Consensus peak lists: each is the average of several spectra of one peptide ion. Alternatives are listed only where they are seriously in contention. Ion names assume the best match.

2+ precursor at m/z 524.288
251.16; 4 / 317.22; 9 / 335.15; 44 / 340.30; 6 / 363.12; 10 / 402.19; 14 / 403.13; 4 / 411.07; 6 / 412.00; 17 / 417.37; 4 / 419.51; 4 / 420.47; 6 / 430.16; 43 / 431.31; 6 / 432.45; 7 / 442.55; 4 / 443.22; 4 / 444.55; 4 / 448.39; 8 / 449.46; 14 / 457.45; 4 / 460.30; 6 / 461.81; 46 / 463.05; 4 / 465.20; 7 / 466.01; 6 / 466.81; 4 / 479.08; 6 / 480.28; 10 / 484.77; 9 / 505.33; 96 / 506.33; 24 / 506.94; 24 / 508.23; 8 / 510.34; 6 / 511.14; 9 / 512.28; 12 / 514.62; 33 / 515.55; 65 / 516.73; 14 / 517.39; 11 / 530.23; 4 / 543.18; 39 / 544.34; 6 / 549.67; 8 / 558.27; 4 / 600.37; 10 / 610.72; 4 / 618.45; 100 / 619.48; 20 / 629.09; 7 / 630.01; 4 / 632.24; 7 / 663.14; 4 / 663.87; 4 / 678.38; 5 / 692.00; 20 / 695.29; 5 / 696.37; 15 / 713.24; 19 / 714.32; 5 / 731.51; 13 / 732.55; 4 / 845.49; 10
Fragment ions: 335.15 is y3 +TSK, 448.39 is y4 +I, 505.33 is y5 +G, 618.45 is y6 +L, 731.51 is y7 +I, 845.49 is y8 +N, 430.16 is b4, 543.18 is b5 +L, 600.37 is b6 +G, 713.24 is b7 +I, 412.00 is b4-H2O, 695.29 is b7-H2O, 696.37 is b7-NH3, 402.19 is a4, 317.22 is b3 or y3-H2O, 515.55 is precursor-H2O^2, 506.33 is y5 13C, 544.34 is b5 13C, 619.48 is y6 13C, 714.32 is b7 13C, 732.55 is y7 13C
Peptide matches:
- DSNILGITSK | 99%
Elemental formula: C44H78N12O17; Calculated monoisotopic mass: 1046.5608 Da; Bond coverage: 6 of 9; Protein match: Proline--tRNA ligase (proRS, Q8I5R7); Location: 248-257; Species: Plasmodium falciparum

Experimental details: Taxon: Plasmodium falciparum. The technique used to fragment the peptides was CID. Fragment masses are of low resolution, good to about 0.5 m/z.